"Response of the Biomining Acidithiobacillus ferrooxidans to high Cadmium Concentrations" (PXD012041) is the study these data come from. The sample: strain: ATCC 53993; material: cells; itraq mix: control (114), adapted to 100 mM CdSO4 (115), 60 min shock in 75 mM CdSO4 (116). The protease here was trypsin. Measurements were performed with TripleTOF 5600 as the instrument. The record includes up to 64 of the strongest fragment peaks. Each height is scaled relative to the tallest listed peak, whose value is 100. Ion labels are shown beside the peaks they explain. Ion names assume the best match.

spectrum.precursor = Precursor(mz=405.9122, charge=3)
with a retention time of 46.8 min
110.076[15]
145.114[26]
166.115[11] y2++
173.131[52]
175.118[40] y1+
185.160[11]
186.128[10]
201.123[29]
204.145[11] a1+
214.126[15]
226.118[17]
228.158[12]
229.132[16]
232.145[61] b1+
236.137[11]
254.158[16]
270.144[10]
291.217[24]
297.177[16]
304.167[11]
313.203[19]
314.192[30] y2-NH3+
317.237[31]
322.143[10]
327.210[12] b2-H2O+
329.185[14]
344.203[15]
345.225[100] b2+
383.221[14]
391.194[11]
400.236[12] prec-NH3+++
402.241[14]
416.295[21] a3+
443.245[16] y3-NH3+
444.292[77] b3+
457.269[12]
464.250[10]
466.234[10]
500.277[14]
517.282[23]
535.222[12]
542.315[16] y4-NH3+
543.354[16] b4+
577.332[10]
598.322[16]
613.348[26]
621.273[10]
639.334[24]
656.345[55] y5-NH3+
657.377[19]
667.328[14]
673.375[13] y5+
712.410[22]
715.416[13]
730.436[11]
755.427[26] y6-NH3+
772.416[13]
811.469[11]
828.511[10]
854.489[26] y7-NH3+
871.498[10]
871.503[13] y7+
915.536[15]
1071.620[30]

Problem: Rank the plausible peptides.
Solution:
#1 [iTRAQ4plex]-SIVVNVERR, 0.99

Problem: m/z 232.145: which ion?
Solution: The ion observed at m/z 232.145 is b1+. It represents the first residue (S), charge 1+.